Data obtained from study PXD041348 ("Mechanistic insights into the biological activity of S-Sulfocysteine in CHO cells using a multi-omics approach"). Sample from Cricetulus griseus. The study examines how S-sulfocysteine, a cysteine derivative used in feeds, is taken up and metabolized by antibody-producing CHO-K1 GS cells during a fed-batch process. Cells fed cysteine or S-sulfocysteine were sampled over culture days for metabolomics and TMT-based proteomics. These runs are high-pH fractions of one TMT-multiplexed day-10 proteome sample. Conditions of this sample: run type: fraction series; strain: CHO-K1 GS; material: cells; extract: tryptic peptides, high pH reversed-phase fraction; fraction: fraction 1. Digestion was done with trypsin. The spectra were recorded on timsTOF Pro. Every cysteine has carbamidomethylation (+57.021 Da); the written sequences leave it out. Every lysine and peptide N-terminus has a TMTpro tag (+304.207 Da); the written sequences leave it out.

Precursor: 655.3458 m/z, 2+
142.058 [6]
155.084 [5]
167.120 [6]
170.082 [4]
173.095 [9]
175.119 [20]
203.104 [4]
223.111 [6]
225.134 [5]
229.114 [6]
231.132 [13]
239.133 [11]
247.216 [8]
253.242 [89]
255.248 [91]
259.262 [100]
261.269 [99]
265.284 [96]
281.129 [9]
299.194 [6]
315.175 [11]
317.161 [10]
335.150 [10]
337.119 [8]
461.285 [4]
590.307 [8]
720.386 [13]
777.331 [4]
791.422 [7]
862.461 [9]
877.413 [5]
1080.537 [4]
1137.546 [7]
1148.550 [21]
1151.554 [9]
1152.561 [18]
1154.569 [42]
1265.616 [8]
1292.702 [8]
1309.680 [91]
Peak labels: 175.119 (y1); 335.150 (y2); 590.307 (y5); 877.413 (y8); 720.386 (b4); 791.422 (b5); 862.461 (b6); 1309.680 (parent)
Proposed peptide: QGTEAAICR - strong, 90%
Mods: only the fixed ones; Calculated mass: 1308.6781 Da; Precursor error: -0.8 ppm; Cleavages seen: 6 of 8; Order taken from the database: G2-E4